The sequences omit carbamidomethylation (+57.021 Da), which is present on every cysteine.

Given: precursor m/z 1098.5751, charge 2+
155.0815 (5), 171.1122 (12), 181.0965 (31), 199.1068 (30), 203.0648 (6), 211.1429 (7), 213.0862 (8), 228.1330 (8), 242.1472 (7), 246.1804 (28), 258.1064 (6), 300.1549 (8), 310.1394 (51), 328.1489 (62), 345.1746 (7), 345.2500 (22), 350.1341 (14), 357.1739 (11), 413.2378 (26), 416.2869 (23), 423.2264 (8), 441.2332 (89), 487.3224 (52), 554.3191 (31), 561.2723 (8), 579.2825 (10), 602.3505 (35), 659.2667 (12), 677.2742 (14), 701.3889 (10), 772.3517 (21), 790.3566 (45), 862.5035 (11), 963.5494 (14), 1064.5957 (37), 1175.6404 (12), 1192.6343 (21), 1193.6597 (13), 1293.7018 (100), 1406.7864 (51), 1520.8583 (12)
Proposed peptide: SDFPTELITQTTFIDAAVVK
Assignment confidence: 99%
Modified residues: none; Formula: C100H158N22O33; Calculated monoisotopic mass: 2195.1362 Da; Precursor mass error: -0.2 ppm; Matched intensity: 85%; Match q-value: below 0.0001; Order not shown by the fragments: S1-D2, P4-E6, T9-Q10, F13-I14, V19-K20
Assignments:
171.1122: internal AV
181.0965: internal PT-H2O
199.1068: internal PT
203.0648: b2
242.1472: internal AAV
246.1804: y2
258.1064: internal DAA
300.1549: internal IDA
310.1394: internal PTE-H2O
328.1489: internal PTE
345.2500: y3
350.1341: b3
357.1739: internal DAAV
416.2869: y4
441.2332: internal PTEL
487.3224: y5
554.3191: internal PTELI
602.3505: y6
659.2667: b6-H2O
677.2742: b6
772.3517: b7-H2O
790.3566: b7
862.5035: y8
963.5494: y9
1064.5957: y10
1175.6404: y11-NH3
1293.7018: y12
1406.7864: y13

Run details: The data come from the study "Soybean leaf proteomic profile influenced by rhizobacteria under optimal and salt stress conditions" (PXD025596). This one is from Glycine max. Experimental condition: material: leaf; setting: growth chamber, vermiculite; time: 28 days after planting. Digest: trypsin. Spectra were acquired on Q Exactive HF.